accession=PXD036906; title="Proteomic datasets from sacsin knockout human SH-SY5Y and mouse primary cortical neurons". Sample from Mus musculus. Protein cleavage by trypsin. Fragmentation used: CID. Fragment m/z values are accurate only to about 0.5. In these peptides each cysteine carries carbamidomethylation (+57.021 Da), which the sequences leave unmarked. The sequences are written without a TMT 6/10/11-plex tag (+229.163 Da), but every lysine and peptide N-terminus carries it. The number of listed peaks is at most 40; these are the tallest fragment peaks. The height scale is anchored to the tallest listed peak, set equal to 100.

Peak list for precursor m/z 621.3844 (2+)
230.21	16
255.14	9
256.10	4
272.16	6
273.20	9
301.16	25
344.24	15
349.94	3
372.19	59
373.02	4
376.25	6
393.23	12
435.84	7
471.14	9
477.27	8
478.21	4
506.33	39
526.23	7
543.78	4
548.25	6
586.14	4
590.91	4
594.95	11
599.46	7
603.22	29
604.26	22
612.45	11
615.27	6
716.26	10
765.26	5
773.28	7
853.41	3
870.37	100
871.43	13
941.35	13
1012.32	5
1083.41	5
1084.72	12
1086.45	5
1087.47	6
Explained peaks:
  376.25 y(1)+
  477.27 y(2)+
  548.25 y(3)+
  716.26 y(5)+
  773.28 y(6)+
  870.37 y(7)+
  435.84 y(7)++
  941.35 y(8)+
  471.14 y(8)++
  301.16 b(1)+
  372.19 b(2)+
  526.23 b(4)+
  765.26 b(7)+
  853.41 y(7)-NH3+
  273.20 a(1)+
  344.24 a(2)+
  612.45 p-H2O++
  373.02 b(2)+ isotope
  871.43 y(7)+ isotope
Best candidate: AAPGPAATK
Conf.: 99%
Mass error: -0.2 ppm; Intensity explained: 60%; Backbone bonds with an ion: 7 of 8; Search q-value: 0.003; Organism: Mus musculus; Specificity: one end was not made by the enzyme